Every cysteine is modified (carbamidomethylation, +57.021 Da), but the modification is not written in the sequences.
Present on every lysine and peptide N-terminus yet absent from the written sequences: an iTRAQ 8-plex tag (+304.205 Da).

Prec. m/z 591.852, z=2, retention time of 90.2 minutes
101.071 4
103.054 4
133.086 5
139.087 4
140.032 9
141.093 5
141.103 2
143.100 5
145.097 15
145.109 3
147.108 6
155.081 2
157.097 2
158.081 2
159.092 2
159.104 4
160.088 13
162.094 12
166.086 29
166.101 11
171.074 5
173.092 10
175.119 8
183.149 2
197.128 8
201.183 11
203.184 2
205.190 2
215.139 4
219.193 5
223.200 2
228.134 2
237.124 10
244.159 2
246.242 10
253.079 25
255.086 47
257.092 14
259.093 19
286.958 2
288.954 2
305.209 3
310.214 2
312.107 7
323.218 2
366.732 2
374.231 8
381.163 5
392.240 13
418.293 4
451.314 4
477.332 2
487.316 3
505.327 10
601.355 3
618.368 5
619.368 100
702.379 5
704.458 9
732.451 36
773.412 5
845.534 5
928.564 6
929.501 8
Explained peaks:
| m/z | ion |
|---|---|
| 166.086 | y1 |
| 237.124 | y2 |
| 305.209 | intact tag |
| 392.240 | b1 |
| 477.332 | a2 |
| 487.316 | b2-H2O |
| 505.327 | b2 |
| 601.355 | b3-H2O |
| 619.368 | b3 |
| 704.458 | a4 |
| 732.451 | b4 |
| 845.534 | b5 |
| 928.564 | b6-H2O |
Peptide call: SLNILTAF (confidence 99%)
Modifications: only the fixed ones; Formula: C48[13C]7H91N12[15N]O15; Calculated monoisotopic mass: 1181.6963 Da; Matched intensity: 39%; Source protein: Endoplasmic reticulum resident protein 29 (ERP29, P30040); Taxon: Homo sapiens; Measured neutral mass: 1181.689 Da; Cleavage: one end was not made by the enzyme

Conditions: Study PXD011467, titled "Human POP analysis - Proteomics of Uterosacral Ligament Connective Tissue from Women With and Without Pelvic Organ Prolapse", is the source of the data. Sample: Homo sapiens. Conditions of this sample: material: uterosacral ligament connective tissue. Digest: trypsin. Run on Q Exactive.